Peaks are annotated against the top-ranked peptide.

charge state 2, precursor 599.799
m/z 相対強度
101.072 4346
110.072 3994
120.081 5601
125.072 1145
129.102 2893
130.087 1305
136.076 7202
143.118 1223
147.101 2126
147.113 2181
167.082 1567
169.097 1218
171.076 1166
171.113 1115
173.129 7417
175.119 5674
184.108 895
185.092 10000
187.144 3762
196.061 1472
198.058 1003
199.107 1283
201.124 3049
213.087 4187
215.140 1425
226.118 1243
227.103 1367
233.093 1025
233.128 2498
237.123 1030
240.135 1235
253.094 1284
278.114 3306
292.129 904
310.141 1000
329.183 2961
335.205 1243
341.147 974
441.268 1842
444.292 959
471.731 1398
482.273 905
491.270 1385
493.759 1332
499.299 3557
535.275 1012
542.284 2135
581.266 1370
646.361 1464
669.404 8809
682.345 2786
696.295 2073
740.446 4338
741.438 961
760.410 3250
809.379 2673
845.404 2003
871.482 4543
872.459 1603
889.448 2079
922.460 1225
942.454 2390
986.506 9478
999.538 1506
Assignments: 175.119 (y1 +R), 499.299 (y4 +PNI), 646.361 (y5 +F), 760.410 (y6 +N), 889.448 (y7 +E), 986.506 (y8 +P), 493.759 (y8(2+)), 542.284 (y9(2+) +P), 213.087 (b2 +DP), 310.141 (b3 +P), 482.273 (y4-17), 292.129 (b3-18), 185.092 (a2), 341.147 (internal-PEN), 120.081 (Imm-F)
Putative peptide: DPPENFPNIR
Assignment confidence: confident
Modified residues: none | Calculated mass: 1197.5778 Da | Intensity explained: 32% | Bonds covered: 7 of 9 | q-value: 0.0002 | Protein: 1,3-beta-glucan synthase (CHLRE_13g574900v5, A0A2K3CZX6) | Residues: 427-436 | Precursor neutral mass: 1197.583 Da | Residues the ladder does not order: P7-I9

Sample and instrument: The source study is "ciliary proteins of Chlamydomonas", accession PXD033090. The biological material was derived from Chlamydomonas reinhardtii. Conditions of this sample: strain: 21gr (CC-1690, mt+); genotype: wild type; material: cilia. Protein cleavage by trypsin. The fragmentation method was HCD, and the measurements were made on Q Exactive HF.